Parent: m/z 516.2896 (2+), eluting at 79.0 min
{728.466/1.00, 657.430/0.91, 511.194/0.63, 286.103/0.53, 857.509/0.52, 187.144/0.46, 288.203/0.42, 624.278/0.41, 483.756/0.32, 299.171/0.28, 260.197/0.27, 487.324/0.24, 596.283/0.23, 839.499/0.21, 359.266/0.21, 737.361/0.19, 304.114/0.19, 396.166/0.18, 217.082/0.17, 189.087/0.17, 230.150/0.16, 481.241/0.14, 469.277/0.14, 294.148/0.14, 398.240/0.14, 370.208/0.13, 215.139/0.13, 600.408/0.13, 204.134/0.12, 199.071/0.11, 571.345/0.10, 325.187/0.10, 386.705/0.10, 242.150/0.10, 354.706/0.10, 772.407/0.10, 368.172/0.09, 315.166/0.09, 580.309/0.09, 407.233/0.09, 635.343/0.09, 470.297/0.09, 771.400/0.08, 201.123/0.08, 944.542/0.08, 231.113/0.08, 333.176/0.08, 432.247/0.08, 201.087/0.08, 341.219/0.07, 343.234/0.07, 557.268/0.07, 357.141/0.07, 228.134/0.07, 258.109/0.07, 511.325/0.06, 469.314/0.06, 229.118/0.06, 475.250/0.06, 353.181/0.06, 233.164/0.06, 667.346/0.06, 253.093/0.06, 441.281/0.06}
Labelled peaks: 728.466 y7; 657.430 y6; 286.103 b3-H2O; 857.509 y8; 299.171 int. GLQ; 260.197 y2; 487.324 y4; 839.499 y8-H2O; 359.266 y3; 304.114 b3; 398.240 int. GLQV; 370.208 int. AGLQ; 600.408 y5; 242.150 int. AGL; 470.297 y4-NH3; 944.542 y9; 341.219 int. LQV; 357.141 b4-H2O; 258.109 int. EAG; 469.314 y4-H2O
Ranked matches:
  SSEAGLQVLK - 99%
Modified residues: none
Molecular formula: C44H78N12O16
Monoisotopic mass: 1030.5659 Da
Precursor mass error: -1.2 ppm
Matched intensity: 46%
Neutral mass: 1030.565 Da
Order not shown by the fragments: L9-K10

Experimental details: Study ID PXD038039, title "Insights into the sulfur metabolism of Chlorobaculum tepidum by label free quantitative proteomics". Sampled organism(s): Chlorobaculum tepidum TLS. The sample: material: whole cell lysate; time: 40 hours post incubation. Proteolytic enzyme: trypsin. Tandem mass spectra were obtained by HCD.